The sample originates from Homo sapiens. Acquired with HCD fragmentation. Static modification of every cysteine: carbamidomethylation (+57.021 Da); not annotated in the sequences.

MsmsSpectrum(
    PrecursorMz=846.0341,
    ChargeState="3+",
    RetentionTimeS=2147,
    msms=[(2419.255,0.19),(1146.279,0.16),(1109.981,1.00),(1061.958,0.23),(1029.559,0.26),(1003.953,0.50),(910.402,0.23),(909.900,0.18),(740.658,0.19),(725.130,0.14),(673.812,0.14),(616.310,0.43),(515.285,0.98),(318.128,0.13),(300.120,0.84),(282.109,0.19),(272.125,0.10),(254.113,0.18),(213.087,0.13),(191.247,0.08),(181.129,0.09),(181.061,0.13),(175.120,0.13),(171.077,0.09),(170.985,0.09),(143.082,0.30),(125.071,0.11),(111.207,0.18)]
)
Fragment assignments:
175.120,y1 +R
1029.559,y8
515.285,y8++
616.310,y10++ +SD
909.900,y16++
1003.953,y18++ +ST
1109.981,y20++ +PD
318.128,b3 +(ac)-SST
300.120,b3-H2O
213.087,internal PD
910.402,y16++ 13C
Putative peptide: (ac)-SSTPDSTEGGNDDSDFRELHTAR
How sure: 90%
Lower-ranked matches: none found
Monoisotopic mass: 2535.0746 Da
Mass error: +2.3 ppm
Cleavages seen: 6 of 22
Taxon: Homo sapiens
Stretches of unproven order: S1-T3, P4-D5, S6-T7, E8-D13, S14-D15, F16-A22